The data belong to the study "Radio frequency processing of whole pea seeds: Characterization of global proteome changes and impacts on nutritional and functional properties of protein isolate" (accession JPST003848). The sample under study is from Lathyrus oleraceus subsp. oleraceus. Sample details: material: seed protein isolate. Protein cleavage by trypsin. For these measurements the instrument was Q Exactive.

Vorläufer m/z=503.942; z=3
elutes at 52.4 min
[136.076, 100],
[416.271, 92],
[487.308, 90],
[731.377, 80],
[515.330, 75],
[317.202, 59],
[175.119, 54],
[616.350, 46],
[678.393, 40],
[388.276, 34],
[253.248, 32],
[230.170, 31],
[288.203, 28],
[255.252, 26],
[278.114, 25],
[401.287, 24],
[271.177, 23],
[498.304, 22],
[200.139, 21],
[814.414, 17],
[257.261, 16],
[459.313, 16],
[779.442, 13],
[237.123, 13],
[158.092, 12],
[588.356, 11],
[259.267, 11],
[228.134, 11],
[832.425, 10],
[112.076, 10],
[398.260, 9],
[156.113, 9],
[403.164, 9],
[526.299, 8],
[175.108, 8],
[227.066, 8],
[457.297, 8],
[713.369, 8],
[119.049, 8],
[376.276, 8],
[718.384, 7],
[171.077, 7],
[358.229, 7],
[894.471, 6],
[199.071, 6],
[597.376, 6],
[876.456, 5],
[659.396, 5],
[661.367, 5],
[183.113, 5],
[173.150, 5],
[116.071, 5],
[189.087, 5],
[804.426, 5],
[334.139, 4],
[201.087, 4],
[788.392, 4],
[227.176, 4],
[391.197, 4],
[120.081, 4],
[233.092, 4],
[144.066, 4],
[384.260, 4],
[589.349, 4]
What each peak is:
175.119 y1+
288.203 y2+
401.287 y3+
515.330 y4+
678.393 y5+
779.442 y6+
894.471 y7+
317.202 b1+
416.271 b2+
487.308 b3+
616.350 b4+
731.377 b5+
832.425 b6+
158.092 y1-NH3+
271.177 y2-NH3+
384.260 y3-NH3+
498.304 y4-NH3+
661.367 y5-NH3+
876.456 y7-H2O+
398.260 b2-H2O+
713.369 b5-H2O+
814.414 b6-H2O+
388.276 a2+
459.313 a3+
588.356 a4+
804.426 a6+
200.139 int. NI-CO
201.087 int. AE
227.176 int. IL
228.134 int. NI
278.114 int. YN
391.197 int. YNI
136.076 Imm-Y
230.170 tag ion
Top hit: (tmt)-SVAEDTYNILR (firm)
Mods: a TMT 6/10/11-plex tag on the N-terminus; Intensity explained: 79%; Backbone bonds with an ion: 10 of 10; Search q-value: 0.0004; Protein: Outer envelope pore protein 16 (KIW84_057846, A0A9D4X498); Measured neutral mass: 1508.804 Da; Order not fixed by the main ion series: none